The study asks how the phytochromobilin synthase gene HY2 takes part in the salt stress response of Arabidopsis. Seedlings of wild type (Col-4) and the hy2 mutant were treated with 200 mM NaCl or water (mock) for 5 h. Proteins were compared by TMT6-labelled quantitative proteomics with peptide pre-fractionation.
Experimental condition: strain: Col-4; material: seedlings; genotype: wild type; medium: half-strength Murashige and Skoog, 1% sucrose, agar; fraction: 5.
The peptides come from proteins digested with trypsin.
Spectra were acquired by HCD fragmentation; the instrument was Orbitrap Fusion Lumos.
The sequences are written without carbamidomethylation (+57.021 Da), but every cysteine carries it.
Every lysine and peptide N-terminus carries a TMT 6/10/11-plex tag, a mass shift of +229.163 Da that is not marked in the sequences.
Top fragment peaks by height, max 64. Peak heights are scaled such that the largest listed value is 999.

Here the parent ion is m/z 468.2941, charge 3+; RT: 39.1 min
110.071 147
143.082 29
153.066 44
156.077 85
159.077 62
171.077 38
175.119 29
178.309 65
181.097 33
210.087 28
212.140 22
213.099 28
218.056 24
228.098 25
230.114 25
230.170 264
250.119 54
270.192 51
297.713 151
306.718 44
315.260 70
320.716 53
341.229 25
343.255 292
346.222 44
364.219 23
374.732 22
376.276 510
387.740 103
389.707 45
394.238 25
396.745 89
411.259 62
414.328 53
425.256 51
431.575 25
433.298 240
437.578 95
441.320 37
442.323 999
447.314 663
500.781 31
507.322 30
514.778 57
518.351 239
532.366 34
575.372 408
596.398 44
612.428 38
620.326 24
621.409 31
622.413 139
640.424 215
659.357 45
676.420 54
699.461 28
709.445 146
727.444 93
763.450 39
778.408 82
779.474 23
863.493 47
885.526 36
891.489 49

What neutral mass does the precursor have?
Using (m/z − 1.00728) × 3, the mass is 1401.860 Da.

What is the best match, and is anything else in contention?
* IVPTSTGAAK (confidence 99%)

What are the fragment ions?
442.323 = b2; 447.314 = y2; 376.276 = y1; 575.372 = y4; 343.255 = b1; 230.170 = cleaved tag; 518.351 = y3; 640.424 = b4; 709.445 = b5-H2O; 622.413 = b4-H2O; 315.260 = a1; 159.077 = int TG; 676.420 = y5; 414.328 = a2; 763.450 = y6; 612.428 = a4; 885.526 = b7; 143.082 = int AA; 230.114 = int TGA

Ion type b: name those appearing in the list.
b1, b2, b4 and b7.